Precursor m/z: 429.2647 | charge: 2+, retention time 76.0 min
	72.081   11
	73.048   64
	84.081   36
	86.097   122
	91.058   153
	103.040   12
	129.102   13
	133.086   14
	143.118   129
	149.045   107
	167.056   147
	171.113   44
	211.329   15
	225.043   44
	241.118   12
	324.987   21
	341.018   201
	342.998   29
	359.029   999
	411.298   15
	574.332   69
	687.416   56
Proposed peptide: GLLSRLGAA
Chance of being right: 0.90
Next best: none
Theoretical neutral mass: 856.5131 Da | Precursor mass error: +2.1 ppm | From protein: Integrin alpha-6 (ITGA6, P23229) | Residues: 15-23 | Protein's organism: Homo sapiens | Measured neutral mass: 856.515 Da | Order not shown by the fragments: G1-L2, S4-A9
Assigned peaks: 574.332 is y6+, 687.416 is y7+, 171.113 is b2+, 143.118 is a2+, 86.097 is imm. L/I

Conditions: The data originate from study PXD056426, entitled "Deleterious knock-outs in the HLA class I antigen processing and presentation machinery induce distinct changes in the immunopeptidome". The sample was sourced from Homo sapiens. Experimental condition: strain: HAP1; material: cultured cells; extract: HLA class I immunopeptides (W6/32 immunoprecipitation). The peptides were measured without protease digestion. Spectra were acquired by HCD fragmentation; the instrument was Q Exactive HF.